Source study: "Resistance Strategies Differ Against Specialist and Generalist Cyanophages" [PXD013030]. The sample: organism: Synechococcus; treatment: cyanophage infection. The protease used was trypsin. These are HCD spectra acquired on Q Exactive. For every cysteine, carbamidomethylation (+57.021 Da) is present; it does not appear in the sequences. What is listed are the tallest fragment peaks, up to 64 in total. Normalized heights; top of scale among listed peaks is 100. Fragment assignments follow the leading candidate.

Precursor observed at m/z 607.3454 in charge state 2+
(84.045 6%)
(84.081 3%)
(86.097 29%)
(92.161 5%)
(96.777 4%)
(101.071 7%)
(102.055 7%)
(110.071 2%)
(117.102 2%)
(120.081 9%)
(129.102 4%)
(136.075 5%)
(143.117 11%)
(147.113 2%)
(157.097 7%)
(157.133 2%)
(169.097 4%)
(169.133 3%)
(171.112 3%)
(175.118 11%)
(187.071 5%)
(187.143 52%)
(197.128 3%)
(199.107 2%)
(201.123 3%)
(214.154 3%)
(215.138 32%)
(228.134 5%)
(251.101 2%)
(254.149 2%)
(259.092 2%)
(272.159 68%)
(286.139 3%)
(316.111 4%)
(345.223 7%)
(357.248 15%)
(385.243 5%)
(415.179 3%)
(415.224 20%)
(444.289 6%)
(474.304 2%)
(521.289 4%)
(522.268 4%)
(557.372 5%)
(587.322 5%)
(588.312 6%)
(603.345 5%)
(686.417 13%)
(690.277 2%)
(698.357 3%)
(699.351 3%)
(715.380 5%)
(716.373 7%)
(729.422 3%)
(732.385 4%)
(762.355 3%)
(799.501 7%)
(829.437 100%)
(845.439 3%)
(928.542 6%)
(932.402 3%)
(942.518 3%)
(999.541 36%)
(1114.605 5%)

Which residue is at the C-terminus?
Residue: arginine (R).

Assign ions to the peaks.
175.118 y1 +R, 474.304 y4 +IVS, 603.345 y5 +E, 732.385 y6 +E, 829.437 y7 +P, 415.224 y7 2+, 942.518 y8 +L, 999.541 y9 +G, 215.138 b2 +TL, 272.159 b3 +G, 385.243 b4 +L, 197.128 b2-H2O, 254.149 b3-H2O, 187.143 a2, 357.248 a4, 143.117 int. LG-CO, 171.112 int. LG, 259.092 int. EE, 84.045 imm(E-H2O), 86.097 imm(L/I), 102.055 imm(E)

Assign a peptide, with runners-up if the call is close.
TLGLPEEIVSR, 90%

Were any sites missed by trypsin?
No site was missed.